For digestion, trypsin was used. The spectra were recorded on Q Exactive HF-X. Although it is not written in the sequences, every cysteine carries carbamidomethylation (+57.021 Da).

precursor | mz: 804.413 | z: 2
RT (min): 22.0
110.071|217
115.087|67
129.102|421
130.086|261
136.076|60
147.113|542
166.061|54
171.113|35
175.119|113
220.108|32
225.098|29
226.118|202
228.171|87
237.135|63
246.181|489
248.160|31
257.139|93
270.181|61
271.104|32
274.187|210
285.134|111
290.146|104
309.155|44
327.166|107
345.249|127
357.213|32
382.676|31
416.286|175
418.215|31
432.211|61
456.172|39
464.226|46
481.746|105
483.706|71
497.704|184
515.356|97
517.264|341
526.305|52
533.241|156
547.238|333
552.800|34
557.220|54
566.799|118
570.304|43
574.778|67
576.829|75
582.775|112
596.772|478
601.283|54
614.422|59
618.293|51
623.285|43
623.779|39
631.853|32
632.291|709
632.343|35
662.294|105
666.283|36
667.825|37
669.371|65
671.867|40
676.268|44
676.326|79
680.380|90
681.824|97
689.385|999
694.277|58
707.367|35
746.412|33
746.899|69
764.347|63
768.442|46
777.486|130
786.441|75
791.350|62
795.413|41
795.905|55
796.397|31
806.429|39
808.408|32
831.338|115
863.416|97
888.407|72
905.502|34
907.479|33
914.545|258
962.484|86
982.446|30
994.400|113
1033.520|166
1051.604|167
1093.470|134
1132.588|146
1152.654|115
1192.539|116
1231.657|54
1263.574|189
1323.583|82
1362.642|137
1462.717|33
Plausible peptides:
1. DDPQTHHYVVAVVK (prob. 0.99)
Elemental formula: C72H110N20O22; Calculated mass: 1606.8104 Da; Matched intensity: 69%; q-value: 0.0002; Precursor neutral mass: 1606.811 Da; Stretches of unproven order: P3-Q4
Peak assignments:
110.07: immonium H
129.10: y1-H2O
130.09: y1-NH3
136.08: immonium Y
147.11: y1
171.11: internal-VA
226.12: internal-PQ
228.17: y2-H2O
246.18: y2
270.18: internal-VVA
309.16: internal-PQT-H2O
327.17: internal-PQT
345.25: y3
416.29: y4
456.17: b4
464.23: internal-PQTH
497.70: b8++
515.36: y5
526.31: y9++
547.24: b9++
557.22: b5
576.83: y10++
596.77: b10++
601.28: internal-PQTHH
614.42: y6
623.29: b11-H2O++
623.78: b11-NH3++
631.85: y11-H2O++
632.29: b11++
632.34: y11-NH3++
666.28: a6
676.27: b6-H2O
680.38: y12-H2O++
681.82: b12++
689.39: y12++
694.28: b6
746.90: y13++
764.35: internal-PQTHHY
777.49: y7
795.41: precursor-H2O++
795.91: precursor-NH3++
831.34: b7
914.55: y8
994.40: b8
1051.60: y9
1093.47: b9
1152.65: y10
1192.54: b10
1263.57: b11
1362.64: b12